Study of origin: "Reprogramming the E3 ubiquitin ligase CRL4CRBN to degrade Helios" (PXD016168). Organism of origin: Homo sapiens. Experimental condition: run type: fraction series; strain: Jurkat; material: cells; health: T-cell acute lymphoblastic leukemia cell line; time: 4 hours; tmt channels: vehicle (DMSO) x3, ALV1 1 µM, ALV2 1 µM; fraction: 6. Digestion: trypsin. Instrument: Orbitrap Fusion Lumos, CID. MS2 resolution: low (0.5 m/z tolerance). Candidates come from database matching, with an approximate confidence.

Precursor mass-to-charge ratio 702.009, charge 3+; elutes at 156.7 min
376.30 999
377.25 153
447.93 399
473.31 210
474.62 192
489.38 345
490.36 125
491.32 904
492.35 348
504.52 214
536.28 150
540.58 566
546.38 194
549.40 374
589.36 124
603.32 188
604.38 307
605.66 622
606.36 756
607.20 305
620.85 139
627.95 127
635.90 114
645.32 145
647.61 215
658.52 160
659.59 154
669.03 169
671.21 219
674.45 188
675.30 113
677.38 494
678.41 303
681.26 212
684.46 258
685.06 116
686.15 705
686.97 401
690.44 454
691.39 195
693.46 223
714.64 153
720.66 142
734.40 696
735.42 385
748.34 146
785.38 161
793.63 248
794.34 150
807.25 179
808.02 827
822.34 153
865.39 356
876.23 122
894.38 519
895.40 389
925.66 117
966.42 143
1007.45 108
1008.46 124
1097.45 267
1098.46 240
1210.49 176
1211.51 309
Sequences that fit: {"[TMT6plex]-GM[Oxidation]GLSMGSMIC[Carbamidomethyl]GWDK[TMT6plex]": "more likely than not", "[TMT6plex]-GMGLSM[Oxidation]GSMIC[Carbamidomethyl]GWDK[TMT6plex]": "less likely"}
Protein: Proteasome subunit beta type-8 (PSMB8, P28062)
Protein positions: 164-178
Neutral mass: 2103.005 Da
Annotation (top candidate):
ion	m/z
y1+	376.30
y2+	491.32
y3+	677.38
y4+	734.40
y5+	894.38
y5++	447.93
y6+	1007.45
b4+	604.38
b6+	822.34
b8+	966.42
b9+	1097.45
b9++	549.40
b10+	1210.49
b10++	605.66
b11++	686.15
b12++	714.64
y2-H2O+ or b3-H2O+	473.31
y12++ or b13++	807.25
y1+ isotope	377.25
y2+ isotope	492.35
y4+ isotope	735.42